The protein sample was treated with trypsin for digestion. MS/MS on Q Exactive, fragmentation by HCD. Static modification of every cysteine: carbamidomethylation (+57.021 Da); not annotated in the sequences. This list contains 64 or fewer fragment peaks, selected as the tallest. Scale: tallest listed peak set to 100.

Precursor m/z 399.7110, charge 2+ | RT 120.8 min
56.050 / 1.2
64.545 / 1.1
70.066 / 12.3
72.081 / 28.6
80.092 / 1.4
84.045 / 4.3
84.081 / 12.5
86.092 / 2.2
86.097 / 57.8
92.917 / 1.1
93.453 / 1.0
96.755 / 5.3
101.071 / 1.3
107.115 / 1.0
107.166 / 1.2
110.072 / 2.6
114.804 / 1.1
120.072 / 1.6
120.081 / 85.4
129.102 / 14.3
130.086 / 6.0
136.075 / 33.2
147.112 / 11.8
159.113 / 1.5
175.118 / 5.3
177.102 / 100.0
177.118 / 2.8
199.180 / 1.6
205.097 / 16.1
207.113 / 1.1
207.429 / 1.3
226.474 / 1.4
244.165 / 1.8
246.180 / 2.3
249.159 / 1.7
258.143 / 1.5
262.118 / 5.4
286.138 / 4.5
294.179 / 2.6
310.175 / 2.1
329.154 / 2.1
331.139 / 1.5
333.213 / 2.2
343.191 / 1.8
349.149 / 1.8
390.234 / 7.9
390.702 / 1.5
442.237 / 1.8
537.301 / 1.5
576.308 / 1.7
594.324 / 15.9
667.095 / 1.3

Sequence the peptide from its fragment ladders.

A precursor at m/z 399.7110 with charge 2+ means a neutral mass of 797.407 Da.

y series, read from the C-terminus, starting from water plus a proton (19.018):
y1 147.112: +128.094 = K
y2 246.180: +99.068 = V
y3 333.213: +87.033 = S
y4 390.234: +57.021 = G
y5 537.301: +147.067 = F
y6 594.324: +57.023 = G
What remains between the final y ion and the whole peptide (MH+)? 204.09 = a gap that may be F + G (this step gives no order)

We read the b series from the N-terminus, starting from a proton (1.007):
b2 205.097: +204.090 = a gap that may be F + G (this step gives no order)
b3 262.118: +57.021 = G

Partial sequence: <204.090>GFGSVK.

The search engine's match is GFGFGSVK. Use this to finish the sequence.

The gap of 204.090 is GF, calculated 204.090.
The peptide's calculated mass is 797.407 Da.

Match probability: 0.99
Labelled peaks: 72.08 [imm V], 84.08 [imm K-NH3], 120.08 [imm F], 129.10 [y1-H2O], 130.09 [y1-NH3], 147.11 [y1], 177.10 [a2], 205.10 [b2], 246.18 [y2], 262.12 [b3], 333.21 [y3], 349.15 [int. GFGS], 390.23 [y4], 390.70 [p-H2O²⁺], 537.30 [y5], 576.31 [y6-H2O], 594.32 [y6]